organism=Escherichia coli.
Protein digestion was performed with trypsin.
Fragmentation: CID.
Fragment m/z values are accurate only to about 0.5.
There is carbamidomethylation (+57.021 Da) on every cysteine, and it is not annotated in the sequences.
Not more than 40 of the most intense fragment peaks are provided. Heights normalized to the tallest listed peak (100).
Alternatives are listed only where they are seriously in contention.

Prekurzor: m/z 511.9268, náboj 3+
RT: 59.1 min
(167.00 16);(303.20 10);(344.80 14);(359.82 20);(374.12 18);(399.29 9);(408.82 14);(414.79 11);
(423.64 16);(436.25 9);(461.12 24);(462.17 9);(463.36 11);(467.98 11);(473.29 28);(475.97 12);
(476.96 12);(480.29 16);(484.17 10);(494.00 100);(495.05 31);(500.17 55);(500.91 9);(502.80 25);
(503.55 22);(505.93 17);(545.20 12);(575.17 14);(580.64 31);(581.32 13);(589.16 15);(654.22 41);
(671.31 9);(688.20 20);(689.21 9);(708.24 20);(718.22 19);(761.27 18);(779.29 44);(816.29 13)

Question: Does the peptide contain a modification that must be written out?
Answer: No, none.

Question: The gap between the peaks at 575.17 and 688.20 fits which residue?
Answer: Subtraction gives 113.03, which matches the residue mass of leucine or isoleucine (L/I) (113.08).

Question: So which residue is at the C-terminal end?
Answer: Arginine, written R.

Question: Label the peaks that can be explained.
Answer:
y2 303.20
b6++ 344.80
y6++ 359.82
y3 374.12
b7++ 408.82
y7++ 423.64
y4 461.12
b8++ 473.29
y8++ 480.29
prec-H2O+++ 505.93
b5 575.17
b10++ 580.64
y5 589.16
b6 688.20
b6 13C 689.21
y6 718.22
b7 816.29

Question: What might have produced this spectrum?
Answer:
- QFDALLQEQSAQR	near certain, 99%

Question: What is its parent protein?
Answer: Uncharacterized protein YqcA (yqcA, P65368), residues 106 to 118.

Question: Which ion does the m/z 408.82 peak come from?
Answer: The ion observed at m/z 408.82 is b7++. It represents the first 7 residues (QFDALLQ), charge 2+.

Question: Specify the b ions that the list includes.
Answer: b5, b6, b7, b8 and b10.